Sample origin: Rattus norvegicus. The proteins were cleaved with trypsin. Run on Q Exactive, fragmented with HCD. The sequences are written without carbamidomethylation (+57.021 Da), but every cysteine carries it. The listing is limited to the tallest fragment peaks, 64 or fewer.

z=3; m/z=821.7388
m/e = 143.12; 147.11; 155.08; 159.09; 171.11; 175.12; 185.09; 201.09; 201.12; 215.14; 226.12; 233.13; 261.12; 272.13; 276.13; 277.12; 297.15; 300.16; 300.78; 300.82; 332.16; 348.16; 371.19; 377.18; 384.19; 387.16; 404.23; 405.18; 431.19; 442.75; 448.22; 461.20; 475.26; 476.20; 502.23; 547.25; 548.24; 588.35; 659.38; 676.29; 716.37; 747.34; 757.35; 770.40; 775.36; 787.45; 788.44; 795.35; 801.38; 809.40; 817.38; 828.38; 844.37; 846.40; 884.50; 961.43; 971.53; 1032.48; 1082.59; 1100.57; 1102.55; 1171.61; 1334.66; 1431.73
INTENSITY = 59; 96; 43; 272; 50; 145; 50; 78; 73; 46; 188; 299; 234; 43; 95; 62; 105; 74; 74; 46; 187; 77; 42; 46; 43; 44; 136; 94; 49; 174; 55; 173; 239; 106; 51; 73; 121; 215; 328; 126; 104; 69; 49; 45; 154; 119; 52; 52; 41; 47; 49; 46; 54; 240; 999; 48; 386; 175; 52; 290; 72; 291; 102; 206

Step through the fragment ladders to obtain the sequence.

Precursor m/z = 821.7388, charge = 3+, neutral mass = 2462.195 Da.

y ladder (C-terminus first), start = water + proton (19.018):
y1 175.12: +156.10 = R
y ion 404.23: +229.11 = a gap that fits Q + T (order open)
y ion 475.26: +71.03 = A
y ion 588.35: +113.09 = L/I
y ion 659.38: +71.03 = A
y ion 787.45: +128.07 = Q
y ion 884.50: +97.05 = P
y ion 971.53: +87.03 = S
y ion 1100.57: +129.04 = E
y ion 1171.61: +71.04 = A
y ion 1334.66: +163.05 = Y
Subtract the last y ion from the whole peptide (MH+): 1128.54 = an unresolved gap

Here is the b series, read from the N-terminus and starting from a proton (1.007):
b ion 276.13: +275.12 = a gap that fits F + Q, or K + M(+15.99) (order open)
b ion 405.18: +129.05 = E
b ion 547.25: +142.07 = maybe A + A
b ion 676.29: +129.04 = E
b ion 775.36: +99.07 = V
b ion 846.40: +71.04 = A
b ion 1032.48: +186.08 = W

From b 1032.48, y 1334.66 and the neutral mass: 97.07 = P

From these steps alone: <gap 275.12>E<gap 142.07>EVAWPYAESPQALA<gap 229.11>R. Read L as L or I.

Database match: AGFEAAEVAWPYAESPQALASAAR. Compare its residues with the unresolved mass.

275.12: AGF, 275.127 by calculation
142.07: AA, 142.074 by calculation
229.11: SAA, 229.106 by calculation
Peptide mass: 2462.187 Da (calculated).

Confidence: secure, 99%
Matched peaks:
- 143.12: VA-CO internal
- 159.09: immonium W
- 171.11: VA internal
- 175.12: y1
- 185.09: SP internal
- 201.09: EA internal
- 226.12: PQ internal
- 233.13: PY-CO internal
- 261.12: PY internal
- 272.13: EAA internal
- 276.13: b3
- 277.12: FE internal
- 297.15: PQA internal
- 300.16: AEV internal
- 332.16: PYA internal
- 348.16: FEA internal
- 371.19: AAEV internal
- 377.18: a4
- 384.19: SPQA internal
- 387.16: b4-H2O
- 404.23: y4
- 405.18: b4
- 442.75: y9++
- 461.20: PYAE internal
- 475.26: y5
- 547.25: b6
- 548.24: PYAES internal
- 588.35: y6
- 659.38: y7
- 676.29: b7
- 716.37: y14++
- 757.35: b8-H2O
- 775.36: b8
- 787.45: y8
- 809.40: y15++
- 828.38: b9-H2O
- 846.40: b9
- 884.50: y9
- 971.53: y10
- 1032.48: b10
- 1100.57: y11
- 1171.61: y12
- 1334.66: y13
- 1431.73: y14